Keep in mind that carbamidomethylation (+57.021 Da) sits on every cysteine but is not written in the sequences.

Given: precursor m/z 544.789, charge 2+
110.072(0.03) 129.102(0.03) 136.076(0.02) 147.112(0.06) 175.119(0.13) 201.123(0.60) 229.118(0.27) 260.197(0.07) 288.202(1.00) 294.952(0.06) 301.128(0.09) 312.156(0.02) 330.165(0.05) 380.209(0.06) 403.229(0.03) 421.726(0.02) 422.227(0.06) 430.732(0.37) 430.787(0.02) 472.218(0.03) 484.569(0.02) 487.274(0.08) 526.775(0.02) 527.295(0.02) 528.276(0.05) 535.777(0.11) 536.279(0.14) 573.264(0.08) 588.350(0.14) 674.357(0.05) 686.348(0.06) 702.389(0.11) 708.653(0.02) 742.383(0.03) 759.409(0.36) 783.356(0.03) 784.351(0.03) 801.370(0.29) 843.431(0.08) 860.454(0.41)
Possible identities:
#1 DLTGNGKDLR (0.99)
Mods: none
Chemical formula: C44H77N15O17
Share of listed intensity explained: 85%
Organism: Homo sapiens
Observed mass: 1087.563 Da
Fragment annotation:
ion	m/z
y2	288.20
a2	201.12
y8	860.45
y8++	430.73
y7	759.41
b8	801.37
b2	229.12
p-NH3++	536.28
y5	588.35
y1	175.12
p-H2O++	535.78
y6	702.39
y9++	487.27
y8-NH3	843.43
b7	686.35
y7++	380.21
b3	330.17
y7-NH3	742.38
y3	403.23
b8-NH3	784.35
b8-H2O	783.36
y8-H2O++	421.73
b3-H2O	312.16

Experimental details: Organism: Homo sapiens. The peptides result from digestion with trypsin. Dissociation method: HCD.